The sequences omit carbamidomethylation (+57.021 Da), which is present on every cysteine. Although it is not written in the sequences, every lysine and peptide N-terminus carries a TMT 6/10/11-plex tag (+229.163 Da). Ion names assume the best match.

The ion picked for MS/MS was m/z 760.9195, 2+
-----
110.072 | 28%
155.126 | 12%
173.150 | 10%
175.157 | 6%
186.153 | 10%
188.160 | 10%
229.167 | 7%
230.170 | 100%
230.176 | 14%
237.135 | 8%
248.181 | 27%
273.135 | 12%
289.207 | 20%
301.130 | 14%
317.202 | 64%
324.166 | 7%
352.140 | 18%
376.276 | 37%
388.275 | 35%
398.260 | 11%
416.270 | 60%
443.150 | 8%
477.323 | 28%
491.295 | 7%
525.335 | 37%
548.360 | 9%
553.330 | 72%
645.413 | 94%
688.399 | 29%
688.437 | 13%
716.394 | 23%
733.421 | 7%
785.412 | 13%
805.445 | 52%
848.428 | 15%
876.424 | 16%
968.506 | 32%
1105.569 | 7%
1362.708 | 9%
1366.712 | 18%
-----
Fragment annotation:
110.07 immonium H
230.17 whole tag
237.14 int. VH
273.14 int. HY-CO
289.21 a1
301.13 int. HY
317.20 b1
376.28 y1
388.28 a2
398.26 b2-H2O
416.27 b2
477.32 y2
525.34 a3
548.36 y3
553.33 b3
645.41 y4
688.40 a4
716.39 b4
805.45 y5
848.43 a5
876.42 b5
968.51 y6
1105.57 y7
Candidates:
#1 SVHYCPATK - very strong, 99%
Elemental formula: C62[13C]8H111N15[15N]2O18S
Monoisotopic mass: 1519.8223 Da
Precursor mass error: +1.4 ppm
Protein match: DNA replication licensing factor MCM3 (MCM3, P25205)
Residues: 144-152
Taxon: Homo sapiens
Observed mass: 1519.824 Da

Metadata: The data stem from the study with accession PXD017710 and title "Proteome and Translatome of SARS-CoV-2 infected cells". Species of origin: Homo sapiens. Conditions of this sample: run type: fraction series; material: cells; fraction: 8. The protease here was trypsin. Instrument: Q Exactive HF, HCD.